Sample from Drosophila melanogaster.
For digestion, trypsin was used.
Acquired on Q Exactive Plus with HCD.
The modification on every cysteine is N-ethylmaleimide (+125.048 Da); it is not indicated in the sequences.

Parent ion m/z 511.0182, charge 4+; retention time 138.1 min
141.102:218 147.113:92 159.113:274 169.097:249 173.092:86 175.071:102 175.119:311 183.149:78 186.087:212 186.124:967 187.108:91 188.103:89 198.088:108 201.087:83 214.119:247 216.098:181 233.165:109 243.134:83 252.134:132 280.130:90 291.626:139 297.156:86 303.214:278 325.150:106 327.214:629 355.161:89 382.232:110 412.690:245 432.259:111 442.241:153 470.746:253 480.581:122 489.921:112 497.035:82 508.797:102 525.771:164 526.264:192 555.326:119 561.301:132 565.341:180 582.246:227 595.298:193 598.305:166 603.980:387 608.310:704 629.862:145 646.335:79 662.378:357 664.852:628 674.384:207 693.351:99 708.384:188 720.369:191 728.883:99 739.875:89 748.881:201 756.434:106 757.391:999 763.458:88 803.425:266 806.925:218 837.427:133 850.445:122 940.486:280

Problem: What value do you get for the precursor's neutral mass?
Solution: The neutral mass is 2040.044 Da, from (m/z − 1.00728) × 4.

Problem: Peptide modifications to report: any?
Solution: None.

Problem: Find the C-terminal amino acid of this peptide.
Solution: Arginine, written R.

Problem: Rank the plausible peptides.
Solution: NVQSVGQLFQHEIEEKR, near certain

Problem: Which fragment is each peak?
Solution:
internal-SV-CO	159.11
internal-SV-H2O	169.10
y1	175.12
internal-GQ	186.09
a2	186.12
internal-SV	187.11
internal-QS-CO	188.10
internal-QS-H2O	198.09
b2	214.12
internal-QS	216.10
internal-EI	243.13
y2	303.21
b3-NH3	325.15
y3	432.26
y7²⁺	470.75
y8-H2O²⁺	525.77
y8-NH3²⁺	526.26
y4	561.30
y9²⁺	608.31
y10²⁺	664.85
y5	674.38
y11-NH3²⁺	720.37
y11²⁺	728.88
y12-NH3²⁺	748.88
y12²⁺	757.39
y6	803.43
y13²⁺	806.93
y14²⁺	850.45
y7	940.49

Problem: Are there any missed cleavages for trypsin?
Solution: Yes: after K16 (1 in all).